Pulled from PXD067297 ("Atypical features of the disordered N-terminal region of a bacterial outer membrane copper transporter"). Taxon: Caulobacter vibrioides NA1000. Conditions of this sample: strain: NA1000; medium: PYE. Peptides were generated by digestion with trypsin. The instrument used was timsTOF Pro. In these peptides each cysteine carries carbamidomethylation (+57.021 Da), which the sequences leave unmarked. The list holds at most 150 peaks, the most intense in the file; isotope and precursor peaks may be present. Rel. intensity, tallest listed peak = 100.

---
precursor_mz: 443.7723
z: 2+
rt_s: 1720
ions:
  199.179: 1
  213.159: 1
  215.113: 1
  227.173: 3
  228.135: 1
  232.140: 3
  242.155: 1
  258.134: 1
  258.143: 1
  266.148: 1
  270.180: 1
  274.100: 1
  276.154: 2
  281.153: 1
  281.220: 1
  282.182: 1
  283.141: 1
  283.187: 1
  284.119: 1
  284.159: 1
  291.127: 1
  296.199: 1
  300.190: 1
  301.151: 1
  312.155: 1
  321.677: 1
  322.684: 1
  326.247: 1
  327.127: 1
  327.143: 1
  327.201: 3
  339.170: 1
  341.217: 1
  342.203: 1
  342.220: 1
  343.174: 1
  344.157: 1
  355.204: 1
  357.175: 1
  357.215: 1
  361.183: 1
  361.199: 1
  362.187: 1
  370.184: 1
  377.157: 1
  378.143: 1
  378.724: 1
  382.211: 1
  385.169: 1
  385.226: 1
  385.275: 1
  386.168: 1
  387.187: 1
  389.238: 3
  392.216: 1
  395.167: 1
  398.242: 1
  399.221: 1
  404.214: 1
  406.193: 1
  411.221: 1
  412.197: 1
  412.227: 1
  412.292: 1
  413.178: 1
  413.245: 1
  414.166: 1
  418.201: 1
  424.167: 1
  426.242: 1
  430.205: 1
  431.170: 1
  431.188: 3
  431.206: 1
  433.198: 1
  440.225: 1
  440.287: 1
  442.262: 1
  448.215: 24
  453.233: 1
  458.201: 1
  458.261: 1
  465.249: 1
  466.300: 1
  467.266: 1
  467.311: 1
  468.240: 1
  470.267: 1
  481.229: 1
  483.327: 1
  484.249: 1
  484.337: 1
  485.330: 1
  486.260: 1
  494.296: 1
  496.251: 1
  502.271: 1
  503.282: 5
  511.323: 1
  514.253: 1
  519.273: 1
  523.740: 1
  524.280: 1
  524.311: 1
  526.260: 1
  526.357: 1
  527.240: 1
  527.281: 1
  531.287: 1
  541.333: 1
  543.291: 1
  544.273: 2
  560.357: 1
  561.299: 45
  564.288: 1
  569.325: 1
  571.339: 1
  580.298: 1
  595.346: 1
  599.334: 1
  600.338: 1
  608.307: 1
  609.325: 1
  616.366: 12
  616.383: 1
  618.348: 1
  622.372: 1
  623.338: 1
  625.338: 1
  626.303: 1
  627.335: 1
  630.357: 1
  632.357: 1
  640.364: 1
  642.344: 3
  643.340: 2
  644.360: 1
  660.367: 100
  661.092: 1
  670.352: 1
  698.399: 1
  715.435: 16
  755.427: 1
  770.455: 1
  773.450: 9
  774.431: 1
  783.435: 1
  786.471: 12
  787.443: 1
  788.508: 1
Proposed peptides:
1. LIVLSEGR | firm
Formula: C39H71N11O12; Calculated monoisotopic mass: 885.5284 Da; Precursor mass error: +1.9 ppm; Explained intensity: 67%; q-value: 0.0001; Protein: Adenosylhomocysteinase (ahcY, Q9ABH0); Observed mass: 885.530 Da; Order taken from the database: G7-R8
Labelled peaks: y2 (232.140), y3 (361.183), y4 (448.215), y5 (561.299), y5++ (281.153), y6 (660.367), y7 (773.450), b2 (227.173), b3 (326.247), b5 (526.357), y2-NH3 (215.113), y3-H2O (343.174), y3-NH3 (344.157), y4-H2O (430.205), y4-NH3 (431.188), y5-H2O (543.291), y5-NH3 (544.273), y6-NH3 (643.340), a2 (199.179), internal IV (213.159), internal VLS-H2O (282.182), internal VLS (300.190), internal LSEG (387.187), y3 iso1 (362.187), y4-H2O iso1 (431.206)
Likely interfering peptide: VAVLNIEK (2+), giving b3 (270.180), y2 (276.154), y3 (389.238), y4 (503.282), y5 (616.366), y6 (715.435), y7 (786.471)